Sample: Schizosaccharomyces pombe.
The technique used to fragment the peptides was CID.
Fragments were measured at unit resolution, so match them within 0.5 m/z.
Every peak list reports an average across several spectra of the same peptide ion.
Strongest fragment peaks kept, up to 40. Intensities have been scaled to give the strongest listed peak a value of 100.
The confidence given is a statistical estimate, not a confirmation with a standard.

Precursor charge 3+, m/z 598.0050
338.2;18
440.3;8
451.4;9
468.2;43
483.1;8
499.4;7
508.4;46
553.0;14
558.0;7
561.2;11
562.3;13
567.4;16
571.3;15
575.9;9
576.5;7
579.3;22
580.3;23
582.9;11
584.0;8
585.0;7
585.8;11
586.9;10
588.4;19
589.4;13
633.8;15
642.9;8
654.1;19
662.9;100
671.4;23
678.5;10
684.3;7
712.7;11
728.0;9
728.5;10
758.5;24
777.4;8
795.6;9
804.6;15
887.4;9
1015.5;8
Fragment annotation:
- 338.2: y2
- 451.4: y3
- 468.2: b5
- 499.4: y8-18^2
- 508.4: y4 or y8^2
- 558.0: y9^2
- 642.9: b12^2
- 662.9: y11^2
- 671.4: y5
- 678.5: b7
- 712.7: y12^2
- 728.0: b14^2
- 758.5: y6
- 795.6: y14-18^2
- 804.6: y14^2
- 887.4: y7
- 1015.5: y8
Candidate sequences: {"IAALVPLVQESYGIYR": "99%"}
Elemental formula: C84H134N20O23
Calculated monoisotopic mass: 1790.9931 Da
Share of listed intensity explained: 55%
Backbone bonds with an ion: 11 of 15
Protein: Endocytosis protein end4 (end4, Q9P6L5)
Protein positions: 194-209
Species: Schizosaccharomyces pombe
Order taken from the database: I1-A2, A3-L4, P6-L7, Y15-R16